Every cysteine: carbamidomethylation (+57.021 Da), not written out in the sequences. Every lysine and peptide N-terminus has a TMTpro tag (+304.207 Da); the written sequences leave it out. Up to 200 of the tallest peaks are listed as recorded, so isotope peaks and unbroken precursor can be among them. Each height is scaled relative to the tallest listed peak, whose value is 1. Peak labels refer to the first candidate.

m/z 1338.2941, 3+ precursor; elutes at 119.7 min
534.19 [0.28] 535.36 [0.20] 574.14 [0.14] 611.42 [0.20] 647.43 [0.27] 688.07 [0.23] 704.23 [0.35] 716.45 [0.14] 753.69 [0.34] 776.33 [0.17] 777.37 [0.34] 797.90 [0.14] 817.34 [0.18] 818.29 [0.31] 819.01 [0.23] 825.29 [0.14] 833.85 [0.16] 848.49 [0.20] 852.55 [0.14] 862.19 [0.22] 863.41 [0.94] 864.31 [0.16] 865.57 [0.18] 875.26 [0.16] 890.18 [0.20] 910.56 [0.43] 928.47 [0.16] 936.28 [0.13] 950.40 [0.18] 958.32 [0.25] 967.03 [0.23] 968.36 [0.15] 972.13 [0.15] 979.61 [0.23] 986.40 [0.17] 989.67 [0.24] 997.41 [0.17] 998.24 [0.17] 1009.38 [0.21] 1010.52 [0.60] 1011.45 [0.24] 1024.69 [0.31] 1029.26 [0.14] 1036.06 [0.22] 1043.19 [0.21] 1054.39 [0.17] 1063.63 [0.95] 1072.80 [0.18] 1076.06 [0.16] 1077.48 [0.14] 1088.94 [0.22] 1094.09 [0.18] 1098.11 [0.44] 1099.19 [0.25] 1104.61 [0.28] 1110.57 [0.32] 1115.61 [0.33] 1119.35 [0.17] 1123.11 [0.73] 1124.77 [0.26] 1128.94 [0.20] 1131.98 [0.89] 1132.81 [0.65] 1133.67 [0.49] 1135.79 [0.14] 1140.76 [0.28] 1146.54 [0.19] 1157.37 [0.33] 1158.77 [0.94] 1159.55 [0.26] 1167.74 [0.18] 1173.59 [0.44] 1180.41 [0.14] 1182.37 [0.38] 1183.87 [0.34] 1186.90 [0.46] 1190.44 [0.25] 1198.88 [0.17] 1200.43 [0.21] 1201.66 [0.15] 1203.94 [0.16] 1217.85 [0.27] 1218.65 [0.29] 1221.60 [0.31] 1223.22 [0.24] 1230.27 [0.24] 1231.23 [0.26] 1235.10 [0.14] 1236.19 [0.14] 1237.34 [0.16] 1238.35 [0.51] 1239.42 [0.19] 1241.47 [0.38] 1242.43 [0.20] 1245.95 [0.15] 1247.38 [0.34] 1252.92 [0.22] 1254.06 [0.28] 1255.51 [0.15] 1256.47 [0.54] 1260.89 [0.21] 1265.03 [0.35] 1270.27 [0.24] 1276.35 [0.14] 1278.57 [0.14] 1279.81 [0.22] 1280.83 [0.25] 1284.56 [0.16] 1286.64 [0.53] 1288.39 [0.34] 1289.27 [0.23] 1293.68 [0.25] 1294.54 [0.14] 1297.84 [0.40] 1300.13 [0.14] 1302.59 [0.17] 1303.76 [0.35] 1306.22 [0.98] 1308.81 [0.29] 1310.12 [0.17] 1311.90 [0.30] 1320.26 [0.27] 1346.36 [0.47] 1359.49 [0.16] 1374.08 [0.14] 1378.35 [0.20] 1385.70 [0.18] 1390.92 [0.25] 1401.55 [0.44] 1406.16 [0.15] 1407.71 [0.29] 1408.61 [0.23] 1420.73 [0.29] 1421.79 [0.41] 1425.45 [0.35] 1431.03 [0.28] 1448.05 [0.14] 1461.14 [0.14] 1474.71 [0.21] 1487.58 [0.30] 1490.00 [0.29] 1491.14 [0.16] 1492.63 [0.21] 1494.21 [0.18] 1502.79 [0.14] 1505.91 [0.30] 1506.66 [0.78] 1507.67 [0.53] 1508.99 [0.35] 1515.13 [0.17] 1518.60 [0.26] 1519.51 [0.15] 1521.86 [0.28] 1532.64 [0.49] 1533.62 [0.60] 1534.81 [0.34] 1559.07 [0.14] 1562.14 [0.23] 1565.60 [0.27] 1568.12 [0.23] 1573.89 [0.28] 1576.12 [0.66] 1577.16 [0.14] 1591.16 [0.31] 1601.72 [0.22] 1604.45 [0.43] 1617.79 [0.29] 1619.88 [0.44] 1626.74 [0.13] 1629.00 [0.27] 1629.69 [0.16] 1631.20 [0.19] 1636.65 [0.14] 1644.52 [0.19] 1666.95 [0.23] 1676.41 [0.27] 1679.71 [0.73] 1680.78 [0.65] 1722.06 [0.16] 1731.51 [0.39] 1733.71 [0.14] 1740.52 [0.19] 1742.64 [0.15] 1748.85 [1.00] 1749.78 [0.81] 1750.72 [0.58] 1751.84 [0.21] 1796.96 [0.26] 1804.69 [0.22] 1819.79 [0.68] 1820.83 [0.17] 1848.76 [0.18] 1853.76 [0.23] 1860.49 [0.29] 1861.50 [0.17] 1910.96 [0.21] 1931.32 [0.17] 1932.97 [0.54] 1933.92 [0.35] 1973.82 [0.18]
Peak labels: 534.19 y4 | 776.33 y6 +EI | 863.41 y7 +S | 1010.52 y8 +F | 1286.64 y10 +EF | 1401.55 y11 +D | 1532.64 y12 +M | 1679.71 y13 +F | 1750.72 y14 +A | 1254.06 y21²⁺ | 1303.76 y22²⁺ +V | 1562.14 y27²⁺ | 1619.88 y28²⁺ +D | 1221.60 b8 | 1407.71 b10 +DA | 1506.66 b11 +V | 1748.85 b13 +EI | 1819.79 b14 +A | 1932.97 b15 +I | 1024.69 b16²⁺ +D | 1131.98 b18²⁺ +NT | 1167.74 b19²⁺ +A | 1241.47 b20²⁺ +F | 1576.12 b25²⁺ | 1740.52 b28²⁺ +SEI | 1617.79 b12-H2O | 647.43 b3 or y5 | 864.31 y7+i | 1011.45 y8+i | 1408.61 b10+i | 1507.67 b11+i | 1680.78 y13+i | 1749.78 b13+i | 1751.84 y14+i | 1820.83 b14+i | 1933.92 b15+i
Possible identities:
* QLTQDDDTDAVEIAIDNTAFMDEFFSEIEETR: very high
Molecular formula: C166[13C]7H263N39[15N]2O66S; Precursor mass error: +5.6 ppm; Bonds covered: 18 of 31; Precursor neutral mass: 4011.860 Da

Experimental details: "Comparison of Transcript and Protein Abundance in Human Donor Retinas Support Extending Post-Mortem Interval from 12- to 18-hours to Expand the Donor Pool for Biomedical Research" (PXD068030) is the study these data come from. Sample species: Homo sapiens. Experimental condition: material: retina (macular punch inferior to fovea); mixed in multiplex: post-mortem interval 12 h and 18 h, 7 donors; fraction: high pH fraction 20% acetonitrile. For digestion, trypsin was used. The spectra come from Orbitrap Eclipse, and fragmentation was by CID. Expect fragment mass errors of up to 0.5 m/z.